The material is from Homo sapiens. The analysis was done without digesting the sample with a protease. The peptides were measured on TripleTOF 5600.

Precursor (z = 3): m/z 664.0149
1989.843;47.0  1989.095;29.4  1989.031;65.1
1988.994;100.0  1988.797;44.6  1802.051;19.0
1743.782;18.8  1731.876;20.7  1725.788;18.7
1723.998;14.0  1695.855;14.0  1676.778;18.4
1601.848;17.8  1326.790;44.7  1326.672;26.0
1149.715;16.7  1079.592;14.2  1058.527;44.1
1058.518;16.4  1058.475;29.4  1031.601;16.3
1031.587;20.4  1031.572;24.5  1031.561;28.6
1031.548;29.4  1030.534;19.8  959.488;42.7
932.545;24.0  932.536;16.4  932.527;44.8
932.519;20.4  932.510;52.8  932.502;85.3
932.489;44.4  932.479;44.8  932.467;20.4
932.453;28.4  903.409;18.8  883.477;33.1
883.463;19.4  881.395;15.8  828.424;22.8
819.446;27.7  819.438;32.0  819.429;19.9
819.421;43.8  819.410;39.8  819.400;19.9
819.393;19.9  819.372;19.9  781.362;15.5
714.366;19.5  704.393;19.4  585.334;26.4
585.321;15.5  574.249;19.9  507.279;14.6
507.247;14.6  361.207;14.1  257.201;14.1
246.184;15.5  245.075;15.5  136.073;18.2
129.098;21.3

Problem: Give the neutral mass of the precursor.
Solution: 1989.023 Da, which is the difference m/z − 1.00728 multiplied by 3.

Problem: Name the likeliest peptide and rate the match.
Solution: KNKVDENMVIDETLDVK (99%)

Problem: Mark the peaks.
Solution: {"y2": 246.18, "y3": 361.21, "y6": 704.39, "y7": 819.41, "y8": 932.49, "y9": 1031.56, "b5": 585.33, "b6": 714.37, "b7": 828.42, "b9": 1058.53, "y9-H2O++": 507.28, "a9": 1030.53}

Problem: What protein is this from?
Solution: Amyloid beta precursor like protein 2 (APLP2, Q06481), residues 646 to 662.